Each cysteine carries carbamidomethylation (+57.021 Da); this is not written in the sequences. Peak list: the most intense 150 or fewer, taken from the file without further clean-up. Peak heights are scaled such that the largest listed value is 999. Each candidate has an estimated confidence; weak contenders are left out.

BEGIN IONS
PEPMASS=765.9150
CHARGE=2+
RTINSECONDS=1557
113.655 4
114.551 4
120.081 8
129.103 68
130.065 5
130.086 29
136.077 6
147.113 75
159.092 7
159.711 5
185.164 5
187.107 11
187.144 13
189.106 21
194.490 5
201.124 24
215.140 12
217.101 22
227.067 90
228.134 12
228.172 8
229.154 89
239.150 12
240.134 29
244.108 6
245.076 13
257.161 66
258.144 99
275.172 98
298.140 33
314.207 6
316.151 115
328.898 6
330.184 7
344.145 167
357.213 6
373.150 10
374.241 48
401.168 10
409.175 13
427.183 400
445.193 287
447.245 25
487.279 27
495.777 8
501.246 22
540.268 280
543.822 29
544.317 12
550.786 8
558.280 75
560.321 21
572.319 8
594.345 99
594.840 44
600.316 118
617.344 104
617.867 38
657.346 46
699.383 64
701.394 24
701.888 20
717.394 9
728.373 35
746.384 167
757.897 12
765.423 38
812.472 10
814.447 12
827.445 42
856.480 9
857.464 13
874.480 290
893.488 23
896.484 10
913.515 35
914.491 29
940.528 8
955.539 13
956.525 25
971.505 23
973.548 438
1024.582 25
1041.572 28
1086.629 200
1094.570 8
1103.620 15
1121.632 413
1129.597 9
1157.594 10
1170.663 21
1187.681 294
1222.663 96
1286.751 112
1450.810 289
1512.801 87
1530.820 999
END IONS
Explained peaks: 147.11 [y1 +K]; 275.17 [y2 +Q]; 374.24 [y3 +V]; 560.32 [y4 +W]; 617.34 [y5 +G]; 746.38 [y6 +E]; 874.48 [y7 +K]; 973.55 [y8 +V]; 487.28 [y8^2]; 1086.63 [y9 +I]; 543.82 [y9^2]; 1187.68 [y10 +T]; 594.35 [y10^2]; 1286.75 [y11 +V]; 701.39 [y12^2 +D]; 245.08 [b2 +[Acetyl]-SD]; 344.15 [b3 +V]; 445.19 [b4 +T]; 558.28 [b5 +I]; 657.35 [b6 +V]; 914.49 [b8 +KE]; 971.51 [b9 +G]; 1157.59 [b10 +W]; 129.10 [y1-H2O]; 130.09 [y1-NH3]; 257.16 [y2-H2O]; 258.14 [y2-NH3]; 357.21 [y3-NH3]; 600.32 [y5-NH3]; 728.37 [y6-H2O]; 856.48 [y7-H2O]; 857.46 [y7-NH3]; 955.54 [y8-H2O]; 956.53 [y8-NH3]; 1170.66 [y10-NH3]; 227.07 [b2-H2O]; 427.18 [b4-H2O]; 540.27 [b5-H2O]; 896.48 [b8-H2O]; 316.15 [a3]; 1129.60 [a10]; 1530.82 [precursor]; 187.14 [int(TI-CO)]; 201.12 [int(VT)]; 215.14 [int(TI)]; 228.13 [int(VQ)]; 228.17 [int(VK)]; 244.11 [int(GW)]; 314.21 [int(VTI)]; 373.15 [int(EGW)]; 501.25 [int(KEGW)]; 159.09 [W immonium]
Best match: [Acetyl]-SDVTIVKEGWVQK (confidence 99%)
Modified residues: acetylation on the N-terminus; Formula: C69H111N17O22; Intensity explained: 76%; Cleavages seen: 12 of 12; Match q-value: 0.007; Precursor neutral mass: 1529.815 Da

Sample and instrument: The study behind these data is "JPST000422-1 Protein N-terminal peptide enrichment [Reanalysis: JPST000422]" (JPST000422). Experimental condition: run type: fraction series; organism: Homo sapiens; strain: HEK293T; material: cells; extract: TrypN digest, SCX salt gradient fractionation; fraction: SCX fraction 15. The proteins had been digested by trypsin. The mass spectrometer used for acquisition was Orbitrap Fusion Lumos.